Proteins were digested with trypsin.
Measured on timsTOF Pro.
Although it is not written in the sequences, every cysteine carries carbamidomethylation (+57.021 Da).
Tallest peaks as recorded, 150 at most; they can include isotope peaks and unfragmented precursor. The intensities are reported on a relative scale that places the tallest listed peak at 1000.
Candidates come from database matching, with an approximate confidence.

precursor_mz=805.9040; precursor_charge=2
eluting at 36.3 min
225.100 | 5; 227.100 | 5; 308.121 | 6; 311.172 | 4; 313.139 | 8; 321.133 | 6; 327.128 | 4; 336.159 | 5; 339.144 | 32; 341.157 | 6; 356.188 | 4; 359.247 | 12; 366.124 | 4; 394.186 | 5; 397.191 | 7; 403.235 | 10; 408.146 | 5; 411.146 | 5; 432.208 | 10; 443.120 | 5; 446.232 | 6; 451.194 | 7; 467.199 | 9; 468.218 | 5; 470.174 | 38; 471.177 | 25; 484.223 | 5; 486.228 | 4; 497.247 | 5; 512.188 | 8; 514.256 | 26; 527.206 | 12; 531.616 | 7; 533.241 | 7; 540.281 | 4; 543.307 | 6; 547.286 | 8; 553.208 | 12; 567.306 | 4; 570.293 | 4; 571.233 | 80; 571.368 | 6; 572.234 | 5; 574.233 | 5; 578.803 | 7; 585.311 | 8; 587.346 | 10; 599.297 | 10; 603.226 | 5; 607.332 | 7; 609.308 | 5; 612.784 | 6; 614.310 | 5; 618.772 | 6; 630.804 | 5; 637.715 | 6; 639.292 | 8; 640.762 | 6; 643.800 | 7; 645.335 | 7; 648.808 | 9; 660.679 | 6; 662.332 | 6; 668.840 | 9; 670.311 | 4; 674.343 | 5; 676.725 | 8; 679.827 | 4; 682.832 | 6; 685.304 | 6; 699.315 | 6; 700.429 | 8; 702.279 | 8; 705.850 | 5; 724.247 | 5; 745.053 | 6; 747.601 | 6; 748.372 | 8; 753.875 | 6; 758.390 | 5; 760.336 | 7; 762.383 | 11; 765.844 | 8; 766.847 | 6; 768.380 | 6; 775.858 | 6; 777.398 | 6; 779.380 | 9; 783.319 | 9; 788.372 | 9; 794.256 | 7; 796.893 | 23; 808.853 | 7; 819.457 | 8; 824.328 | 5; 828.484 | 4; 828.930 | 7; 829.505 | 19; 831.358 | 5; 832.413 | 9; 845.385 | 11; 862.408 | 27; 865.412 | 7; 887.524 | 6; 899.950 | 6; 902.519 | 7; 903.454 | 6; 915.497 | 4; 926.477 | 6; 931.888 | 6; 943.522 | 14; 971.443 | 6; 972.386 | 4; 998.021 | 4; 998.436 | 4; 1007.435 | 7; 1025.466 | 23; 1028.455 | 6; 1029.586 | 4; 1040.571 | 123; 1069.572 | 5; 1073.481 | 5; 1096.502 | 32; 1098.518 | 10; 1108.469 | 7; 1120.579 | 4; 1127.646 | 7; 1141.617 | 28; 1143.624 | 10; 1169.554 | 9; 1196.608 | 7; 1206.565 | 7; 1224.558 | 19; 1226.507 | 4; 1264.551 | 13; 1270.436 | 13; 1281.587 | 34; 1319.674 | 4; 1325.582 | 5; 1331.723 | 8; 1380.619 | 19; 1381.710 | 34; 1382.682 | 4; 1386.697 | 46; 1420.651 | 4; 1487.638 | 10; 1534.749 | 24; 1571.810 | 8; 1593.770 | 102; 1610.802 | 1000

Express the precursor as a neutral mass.
The expression (m/z − 1.00728) × 2 evaluates to 1609.793 Da.

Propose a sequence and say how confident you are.
SHNMTPDQIVEAIR
Confidence: 0.99
Alternatives: none in contention

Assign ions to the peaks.
359.247 is y3+ +AIR | 587.346 is y5+ +VE | 700.429 is y6+ +I | 828.484 is y7+ +Q | 943.522 is y8+ +D | 1040.571 is y9+ +P | 1141.617 is y10+ +T | 1386.697 is y12+ +NM | 762.383 is y13++ +H | 225.100 is b2+ +SH | 339.144 is b3+ +N | 470.174 is b4+ +M | 571.233 is b5+ +T | 783.319 is b7+ +PD | 926.477 is y8-NH3+ | 753.875 is y13-NH3++ | 321.133 is b3-H2O+ | 553.208 is b5-H2O+ | 1007.435 is b9-NH3+ | 796.893 is p-H2O++ | 471.177 is b4+ M+1 | 572.234 is b5+ M+1
Probably mixed in: TQVGQAYNSFYGFK [z=2] - 862.408 is b8+ | 1025.466 is y8+ | 1096.502 is b10+ | 1224.558 is y10+ | 1281.587 is y11+